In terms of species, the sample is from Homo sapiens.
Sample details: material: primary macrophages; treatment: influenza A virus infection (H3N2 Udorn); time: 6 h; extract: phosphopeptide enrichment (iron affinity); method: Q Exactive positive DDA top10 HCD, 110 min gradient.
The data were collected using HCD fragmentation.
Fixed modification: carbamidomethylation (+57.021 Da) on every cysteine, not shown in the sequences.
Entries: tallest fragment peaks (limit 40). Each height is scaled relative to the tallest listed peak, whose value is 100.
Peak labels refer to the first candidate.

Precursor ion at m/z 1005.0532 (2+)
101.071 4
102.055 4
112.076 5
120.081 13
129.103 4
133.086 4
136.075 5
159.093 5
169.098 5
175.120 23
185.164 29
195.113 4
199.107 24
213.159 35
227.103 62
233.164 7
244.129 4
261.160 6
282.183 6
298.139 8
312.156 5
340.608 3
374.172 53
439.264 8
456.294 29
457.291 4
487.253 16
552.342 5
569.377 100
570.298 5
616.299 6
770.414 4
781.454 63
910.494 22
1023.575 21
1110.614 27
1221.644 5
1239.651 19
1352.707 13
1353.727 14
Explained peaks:
* 175.12 = y1 +R
* 456.29 = y4 +PAL
* 569.38 = y5 +L
* 781.45 = y7 +PD
* 910.49 = y8 +E
* 1023.58 = y9 +L
* 1110.61 = y10 +S
* 1239.65 = y11 +E
* 213.16 = b2 +VL
* 439.26 = y4-NH3
* 552.34 = y5-NH3
* 1221.64 = y11-H2O
* 185.16 = a2
* 169.10 = internal AP
* 199.11 = internal PE-CO
* 227.10 = internal PE
* 233.16 = internal FL-CO
* 261.16 = internal FL
* 282.18 = internal LAP
* 298.14 = internal APE
* 374.17 = internal PEF
* 487.25 = internal PEFL
* 616.30 = internal PEFLE
* 102.06 = immonium E
* 120.08 = immonium F
Interpretation: VLAPEFLESLEPDLPALR, probability 0.99
PTMs: none | Elemental formula: C93H149N21O28 | Precursor error: +1.9 ppm | Bond coverage: 9 of 17 | Source protein: Long-chain fatty acid transport protein 3 (SLC27A3, Q5K4L6) | Protein positions: 219-236 | Species: Homo sapiens | Neutral mass: 2008.092 Da